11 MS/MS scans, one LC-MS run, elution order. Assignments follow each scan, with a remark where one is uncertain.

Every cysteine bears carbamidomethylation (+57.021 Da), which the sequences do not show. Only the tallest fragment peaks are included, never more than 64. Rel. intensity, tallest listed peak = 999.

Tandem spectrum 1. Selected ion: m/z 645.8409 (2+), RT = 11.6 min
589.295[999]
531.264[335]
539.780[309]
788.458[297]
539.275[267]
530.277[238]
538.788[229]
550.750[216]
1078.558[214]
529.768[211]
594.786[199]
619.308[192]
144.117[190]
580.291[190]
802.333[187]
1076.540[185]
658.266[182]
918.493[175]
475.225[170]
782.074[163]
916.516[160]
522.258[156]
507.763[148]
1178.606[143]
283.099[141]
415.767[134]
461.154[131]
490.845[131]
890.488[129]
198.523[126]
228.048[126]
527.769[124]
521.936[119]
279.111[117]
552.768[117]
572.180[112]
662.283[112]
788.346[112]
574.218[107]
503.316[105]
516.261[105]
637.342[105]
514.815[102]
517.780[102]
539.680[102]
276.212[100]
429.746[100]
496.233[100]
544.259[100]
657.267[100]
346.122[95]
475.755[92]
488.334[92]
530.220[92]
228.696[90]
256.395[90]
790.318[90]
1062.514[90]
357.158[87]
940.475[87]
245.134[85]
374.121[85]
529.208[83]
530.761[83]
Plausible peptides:
#1 ITCQGDLLDKK, 99%
Theoretical neutral mass: 1289.6649 Da; Error: +1.8 ppm; Share of listed intensity explained: 25%; Stretches of unproven order: G5-L7, L8-K11
Identified fragments:
- 589.295: y10++
- 788.458: y7+
- 529.768: y9-H2O++
- 580.291: y10-H2O++
- 1076.540: y9+
- 916.516: y8+
- 788.346: b7+
- 503.316: y4+
- 657.267: b6-H2O+
- 357.158: b3-H2O+

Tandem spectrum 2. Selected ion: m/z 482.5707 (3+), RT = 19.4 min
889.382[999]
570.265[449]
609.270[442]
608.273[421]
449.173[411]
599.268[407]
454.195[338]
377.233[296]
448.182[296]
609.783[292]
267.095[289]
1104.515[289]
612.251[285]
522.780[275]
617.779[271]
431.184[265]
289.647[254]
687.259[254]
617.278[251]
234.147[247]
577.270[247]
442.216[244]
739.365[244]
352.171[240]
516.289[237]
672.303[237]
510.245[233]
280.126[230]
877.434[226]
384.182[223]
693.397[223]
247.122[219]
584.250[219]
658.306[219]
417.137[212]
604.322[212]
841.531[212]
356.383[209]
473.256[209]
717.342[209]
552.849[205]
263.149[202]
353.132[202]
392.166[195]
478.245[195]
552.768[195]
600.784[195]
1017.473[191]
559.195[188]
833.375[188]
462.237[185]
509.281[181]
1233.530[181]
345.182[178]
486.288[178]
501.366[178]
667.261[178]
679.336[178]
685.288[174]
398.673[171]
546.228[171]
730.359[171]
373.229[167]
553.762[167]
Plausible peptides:
#1 LVESKGFDEYMK, 99%
Theoretical neutral mass: 1444.6908 Da; Error: -0.4 ppm; Share of listed intensity explained: 22%; Stretches of unproven order: L1-V2, G6-F7, E9-K12
Identified fragments:
- 889.382: y7+
- 570.265: y4+
- 608.273: y10-H2O++
- 1104.515: y9+
- 617.779: y10++ isotope
- 617.278: y10++
- 658.306: y11-NH3++
- 1017.473: y8+
- 1233.530: y10+
- 685.288: y5+

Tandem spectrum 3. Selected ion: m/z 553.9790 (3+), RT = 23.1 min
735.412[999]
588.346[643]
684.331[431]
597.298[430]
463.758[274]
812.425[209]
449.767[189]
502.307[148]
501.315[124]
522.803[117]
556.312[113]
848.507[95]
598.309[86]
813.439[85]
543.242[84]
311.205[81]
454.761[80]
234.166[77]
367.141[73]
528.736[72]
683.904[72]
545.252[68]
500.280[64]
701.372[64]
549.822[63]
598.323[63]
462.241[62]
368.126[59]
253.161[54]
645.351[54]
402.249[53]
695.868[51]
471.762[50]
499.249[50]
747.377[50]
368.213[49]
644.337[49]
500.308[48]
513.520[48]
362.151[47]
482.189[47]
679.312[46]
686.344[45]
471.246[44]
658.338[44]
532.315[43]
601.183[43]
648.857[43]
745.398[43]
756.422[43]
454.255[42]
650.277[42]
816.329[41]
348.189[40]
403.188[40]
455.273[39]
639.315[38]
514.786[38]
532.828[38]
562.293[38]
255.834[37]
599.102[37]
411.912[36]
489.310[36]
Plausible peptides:
#1 LRPDDSKIFSVQVR, 99%
Theoretical neutral mass: 1658.9104 Da; Error: +2.9 ppm; Share of listed intensity explained: 51%; Stretches of unproven order: L1-R2, P3-D5, Q12-R14
Identified fragments:
- 735.412: y6+
- 588.346: y5+
- 684.331: b6+
- 597.298: b5+
- 812.425: b7+
- 501.315: y4+
- 848.507: y7+
- 543.242: int PDDSK
- 402.249: y3+
- 695.868: y12++
- 368.213: y6++
- 532.315: y9++
- 454.255: b8-H2O++
- 348.189: int IFS

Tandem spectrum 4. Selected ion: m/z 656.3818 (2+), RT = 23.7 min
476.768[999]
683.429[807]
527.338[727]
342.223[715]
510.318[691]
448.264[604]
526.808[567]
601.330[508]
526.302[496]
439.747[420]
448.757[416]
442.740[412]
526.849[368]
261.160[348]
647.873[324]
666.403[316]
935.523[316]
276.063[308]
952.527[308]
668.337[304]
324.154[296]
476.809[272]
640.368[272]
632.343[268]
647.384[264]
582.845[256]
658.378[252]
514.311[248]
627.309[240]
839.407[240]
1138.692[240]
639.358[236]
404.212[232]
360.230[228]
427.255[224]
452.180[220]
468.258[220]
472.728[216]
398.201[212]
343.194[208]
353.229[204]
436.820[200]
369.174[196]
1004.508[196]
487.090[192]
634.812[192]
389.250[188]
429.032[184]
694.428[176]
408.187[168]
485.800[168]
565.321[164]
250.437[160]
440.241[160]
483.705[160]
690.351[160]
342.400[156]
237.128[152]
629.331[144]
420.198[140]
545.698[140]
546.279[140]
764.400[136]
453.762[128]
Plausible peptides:
#1 FLVGPDGVPVRR, 99%
Theoretical neutral mass: 1310.7459 Da; Error: +2.4 ppm; Share of listed intensity explained: 54%; Stretches of unproven order: G7-V8, P9-R12
Identified fragments:
- 476.768: y9++
- 683.429: y6+
- 527.338: y4+
- 342.223: y6++
- 510.318: y4-NH3+
- 448.264: y8++
- 526.808: y10++ isotope
- 601.330: a6+
- 526.302: y10++
- 439.747: y8-NH3++
- 261.160: b2+
- 647.873: p-NH3++
- 666.403: y6-NH3+
- 935.523: y9-NH3+
- 952.527: y9+
- 668.337: b7-H2O+
- 647.384: p-H2O++
- 582.845: y11++
- 514.311: b5+
- 360.230: b3+
- 468.258: y9-NH3++
- 353.229: int PVR
- 369.174: int VGPD
- 629.331: b6+

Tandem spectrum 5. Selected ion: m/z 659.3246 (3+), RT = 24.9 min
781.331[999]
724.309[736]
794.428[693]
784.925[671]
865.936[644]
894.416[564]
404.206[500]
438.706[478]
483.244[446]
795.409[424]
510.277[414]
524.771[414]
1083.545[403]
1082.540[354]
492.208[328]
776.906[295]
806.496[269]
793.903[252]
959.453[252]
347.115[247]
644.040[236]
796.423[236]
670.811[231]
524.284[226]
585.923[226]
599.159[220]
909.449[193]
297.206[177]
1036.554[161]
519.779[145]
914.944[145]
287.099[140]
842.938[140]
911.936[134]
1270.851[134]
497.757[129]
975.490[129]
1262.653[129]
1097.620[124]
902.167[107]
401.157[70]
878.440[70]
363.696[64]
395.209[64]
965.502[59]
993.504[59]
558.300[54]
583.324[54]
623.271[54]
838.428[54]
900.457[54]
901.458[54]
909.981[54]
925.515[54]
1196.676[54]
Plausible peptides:
#1 ASSGSPARPATVLGTMEMGR, 90%
Theoretical neutral mass: 1974.9615 Da; Error: -4.8 ppm; Share of listed intensity explained: 38%; Stretches of unproven order: A1-S2, G4-S5, P6-V12, M16-R20
Identified fragments:
- 781.331: y7+
- 724.309: y6+
- 865.936: y17++
- 894.416: y8+
- 438.706: y8-H2O++
- 483.244: b11-H2O++
- 1083.545: b12+ isotope
- 1082.540: b12+
- 793.903: y15++
- 909.449: y18++
- 623.271: y5+
- 900.457: y18-H2O++

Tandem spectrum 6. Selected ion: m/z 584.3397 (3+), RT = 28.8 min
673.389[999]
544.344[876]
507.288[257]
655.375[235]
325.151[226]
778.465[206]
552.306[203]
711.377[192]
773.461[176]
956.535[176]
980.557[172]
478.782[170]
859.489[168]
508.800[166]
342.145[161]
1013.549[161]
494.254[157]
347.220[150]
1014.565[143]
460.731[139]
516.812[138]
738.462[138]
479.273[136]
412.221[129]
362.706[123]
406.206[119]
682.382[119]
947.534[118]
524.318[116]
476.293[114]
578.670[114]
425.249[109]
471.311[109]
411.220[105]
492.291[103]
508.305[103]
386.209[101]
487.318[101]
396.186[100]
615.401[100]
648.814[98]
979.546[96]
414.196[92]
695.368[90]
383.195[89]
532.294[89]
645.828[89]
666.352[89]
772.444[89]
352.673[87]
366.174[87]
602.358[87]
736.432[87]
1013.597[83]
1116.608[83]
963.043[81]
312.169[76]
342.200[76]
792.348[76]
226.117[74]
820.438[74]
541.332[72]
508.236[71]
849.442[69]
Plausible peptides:
#1 LKGPQITGPSVEGGLGLK, 90%
Theoretical neutral mass: 1749.9989 Da; Error: -0.9 ppm; Share of listed intensity explained: 39%; Stretches of unproven order: L1-Q5, I6-T7, G14-K18
Identified fragments:
- 673.389: y7+
- 544.344: y6+
- 507.288: y11++
- 655.375: y7-H2O+
- 956.535: y10+
- 478.782: y10++
- 859.489: y9+
- 1013.549: y11+
- 738.462: b7+
- 524.318: b5+
- 578.670: p-NH3+++
- 487.318: y5+
- 979.546: b10+
- 772.444: y8+

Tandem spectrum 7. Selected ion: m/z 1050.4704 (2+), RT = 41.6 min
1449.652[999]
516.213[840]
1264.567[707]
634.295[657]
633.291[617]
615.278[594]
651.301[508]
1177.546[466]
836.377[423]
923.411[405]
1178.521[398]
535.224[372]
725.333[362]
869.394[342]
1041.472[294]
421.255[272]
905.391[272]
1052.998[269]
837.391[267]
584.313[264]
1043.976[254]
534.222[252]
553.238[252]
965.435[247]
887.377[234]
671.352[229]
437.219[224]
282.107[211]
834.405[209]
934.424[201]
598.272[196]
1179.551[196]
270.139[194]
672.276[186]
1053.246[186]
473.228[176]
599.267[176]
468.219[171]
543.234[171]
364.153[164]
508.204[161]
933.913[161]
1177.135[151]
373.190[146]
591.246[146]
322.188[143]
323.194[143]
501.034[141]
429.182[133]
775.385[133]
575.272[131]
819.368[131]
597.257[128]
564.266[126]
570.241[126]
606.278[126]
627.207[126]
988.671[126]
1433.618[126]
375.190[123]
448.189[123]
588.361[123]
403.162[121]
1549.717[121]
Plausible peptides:
#1 SFESTVGQSPDMYSYVFR, 99%
Theoretical neutral mass: 2098.9306 Da; Error: -2.1 ppm; Share of listed intensity explained: 40%; Stretches of unproven order: S1-E3, S4-V6, G7-Q8, P10-M12, F17-R18
Identified fragments:
- 1449.652: y12+
- 1264.567: y10+
- 633.291: b6-H2O+
- 651.301: b6+
- 1177.546: y9+
- 836.377: b8+
- 923.411: b9+
- 725.333: y12++
- 1041.472: p-H2O++
- 421.255: y3+
- 905.391: b9-H2O+
- 584.313: y4+
- 534.222: b5-H2O+
- 671.352: y5+
- 834.405: y6+
- 364.153: b3+
- 322.188: y2+
- 819.368: b8-NH3+

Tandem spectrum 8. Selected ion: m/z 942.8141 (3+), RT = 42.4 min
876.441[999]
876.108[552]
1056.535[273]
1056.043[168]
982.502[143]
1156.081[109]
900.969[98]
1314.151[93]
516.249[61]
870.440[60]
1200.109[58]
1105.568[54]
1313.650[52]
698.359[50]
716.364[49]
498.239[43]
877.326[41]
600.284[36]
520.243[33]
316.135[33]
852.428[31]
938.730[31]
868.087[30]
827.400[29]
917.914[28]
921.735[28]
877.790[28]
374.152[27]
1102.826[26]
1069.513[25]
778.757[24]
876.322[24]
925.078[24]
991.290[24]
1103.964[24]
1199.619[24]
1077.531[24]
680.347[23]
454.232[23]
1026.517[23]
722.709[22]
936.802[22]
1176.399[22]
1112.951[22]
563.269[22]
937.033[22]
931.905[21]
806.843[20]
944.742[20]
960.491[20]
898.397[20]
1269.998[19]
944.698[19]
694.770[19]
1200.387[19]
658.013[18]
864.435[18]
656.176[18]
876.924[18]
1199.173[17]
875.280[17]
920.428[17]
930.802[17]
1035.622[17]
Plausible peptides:
#1 SIPMSTVFYPSDGVATEKAVELAANTK, 90%
Theoretical neutral mass: 2825.4157 Da; Error: +1.7 ppm; Share of listed intensity explained: 72%; Stretches of unproven order: S1-I2, P3-M4, S11-K27
Identified fragments:
- 876.441: y25+++ isotope
- 876.108: y25+++
- 1056.535: y20++ isotope
- 1056.043: y20++
- 982.502: y19++
- 1156.081: y22++
- 900.969: y18++
- 1314.151: y25++ isotope
- 516.249: b5+
- 1105.568: y21++
- 1313.650: y25++
- 698.359: b7-H2O+
- 716.364: b7+
- 498.239: b5-H2O+
- 316.135: int PMS
- 852.428: y17++
- 1199.619: y23++
- 936.802: p-H2O+++

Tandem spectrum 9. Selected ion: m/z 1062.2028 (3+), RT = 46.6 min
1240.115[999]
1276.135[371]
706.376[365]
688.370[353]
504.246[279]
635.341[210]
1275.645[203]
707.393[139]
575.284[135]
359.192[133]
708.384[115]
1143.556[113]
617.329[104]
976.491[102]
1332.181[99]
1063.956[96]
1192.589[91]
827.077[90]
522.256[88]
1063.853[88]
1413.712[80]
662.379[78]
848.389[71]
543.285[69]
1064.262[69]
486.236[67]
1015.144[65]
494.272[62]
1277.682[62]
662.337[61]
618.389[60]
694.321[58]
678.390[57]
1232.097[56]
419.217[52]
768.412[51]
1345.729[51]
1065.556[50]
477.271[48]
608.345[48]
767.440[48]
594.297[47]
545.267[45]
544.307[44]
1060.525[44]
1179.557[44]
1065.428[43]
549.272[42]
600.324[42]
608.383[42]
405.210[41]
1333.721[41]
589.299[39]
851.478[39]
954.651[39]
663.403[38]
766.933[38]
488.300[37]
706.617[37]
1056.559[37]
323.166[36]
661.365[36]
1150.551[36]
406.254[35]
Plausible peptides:
#1 GTVTYIAPPGNYDTSDVVLELEFEGIKEK, 60%
#2 none of these, 40%
Identified fragments:
- 1240.115: y22++
- 706.376: b7+
- 688.370: b7-H2O+
- 504.246: b5-H2O+
- 635.341: b6+
- 1275.645: y23++
- 359.192: b4+
- 708.384: y12-H2O++
- 617.329: b6-H2O+
- 976.491: y26+++
- 1332.181: y24++
- 522.256: b5+
- 1413.712: y25++
- 477.271: int VTYI
- 767.440: y13++ isotope
- 766.933: y13++

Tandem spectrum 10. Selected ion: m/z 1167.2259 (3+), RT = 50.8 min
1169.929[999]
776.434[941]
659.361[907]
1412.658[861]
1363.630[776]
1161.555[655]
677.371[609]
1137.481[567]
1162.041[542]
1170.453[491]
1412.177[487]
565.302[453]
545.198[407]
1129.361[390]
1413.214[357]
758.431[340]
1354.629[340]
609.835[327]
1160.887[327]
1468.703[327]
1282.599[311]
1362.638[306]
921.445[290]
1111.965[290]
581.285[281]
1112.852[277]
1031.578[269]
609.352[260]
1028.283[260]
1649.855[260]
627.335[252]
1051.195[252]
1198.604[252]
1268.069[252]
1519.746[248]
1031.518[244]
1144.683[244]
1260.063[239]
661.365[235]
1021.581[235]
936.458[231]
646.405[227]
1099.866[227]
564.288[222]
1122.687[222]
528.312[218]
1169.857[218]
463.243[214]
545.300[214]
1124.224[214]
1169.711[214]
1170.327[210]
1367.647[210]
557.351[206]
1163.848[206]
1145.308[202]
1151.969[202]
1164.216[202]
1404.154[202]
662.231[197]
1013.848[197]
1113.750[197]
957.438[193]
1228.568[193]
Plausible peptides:
#1 MAFLTIVCLEEMNDMEQNLKPCLQIYAPK, 90%
Theoretical neutral mass: 3498.6729 Da; Error: -4.9 ppm; Share of listed intensity explained: 28%; Stretches of unproven order: M1-L4, L9-E10, E11-M12, N13-K20, P21-K29
Identified fragments:
- 776.434: b7+
- 659.361: b6-H2O+
- 1161.555: y19++
- 677.371: b6+
- 1412.177: y23++
- 758.431: b7-H2O+
- 1468.703: y24++
- 1282.599: y21++
- 1362.638: y22++
- 1031.518: y17++
- 936.458: b8+
- 564.288: b5+
- 463.243: b4+
- 545.300: y9++

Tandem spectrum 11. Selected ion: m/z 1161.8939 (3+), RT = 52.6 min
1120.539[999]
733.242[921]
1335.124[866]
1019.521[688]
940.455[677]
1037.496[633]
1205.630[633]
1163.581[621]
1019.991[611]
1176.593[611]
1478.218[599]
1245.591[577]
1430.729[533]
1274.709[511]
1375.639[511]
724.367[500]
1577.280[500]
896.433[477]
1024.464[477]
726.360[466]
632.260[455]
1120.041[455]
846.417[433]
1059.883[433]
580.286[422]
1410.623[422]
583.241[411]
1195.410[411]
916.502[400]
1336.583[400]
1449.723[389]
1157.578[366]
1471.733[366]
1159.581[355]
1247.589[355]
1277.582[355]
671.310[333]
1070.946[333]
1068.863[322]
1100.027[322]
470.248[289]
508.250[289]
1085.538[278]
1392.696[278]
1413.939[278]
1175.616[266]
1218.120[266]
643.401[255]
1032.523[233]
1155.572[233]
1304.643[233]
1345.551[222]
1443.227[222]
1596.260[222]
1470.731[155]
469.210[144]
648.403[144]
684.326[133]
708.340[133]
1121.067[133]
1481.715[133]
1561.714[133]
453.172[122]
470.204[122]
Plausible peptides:
#1 NVEWATATCVLGFGVFGIWSEGADGTDINAVAR, 90%
Theoretical neutral mass: 3482.6565 Da; Error: +1.0 ppm; Share of listed intensity explained: 24%; Stretches of unproven order: N1-W4, A5-V10, G12-I18, S20-E21, G22-D24, G25-D27, I28-R33
Identified fragments:
- 1120.539: y22++ isotope
- 1176.593: y23++
- 1478.218: y29++
- 1245.591: b11+
- 1375.639: y14+
- 1120.041: y22++
- 580.286: y12++
- 583.241: b5-NH3+
- 916.502: y9+
- 1159.581: y12+
- 1085.538: y11-NH3+
- 643.401: y6+
- 1561.714: y15+

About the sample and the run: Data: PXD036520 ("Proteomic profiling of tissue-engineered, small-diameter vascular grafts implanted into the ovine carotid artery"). Species: Ovis aries. Proteomic profiling of biodegradable small-diameter tissue-engineered vascular grafts explanted from the sheep carotid artery after long-term implantation, to find molecular signatures of graft remodelling or failure. Grafts are compared with intact contralateral carotid arteries from the same animals. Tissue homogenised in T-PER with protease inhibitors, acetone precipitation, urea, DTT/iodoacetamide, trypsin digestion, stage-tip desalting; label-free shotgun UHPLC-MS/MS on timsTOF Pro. The proteins had been digested by trypsin. The experiment used timsTOF Pro as its mass spectrometer.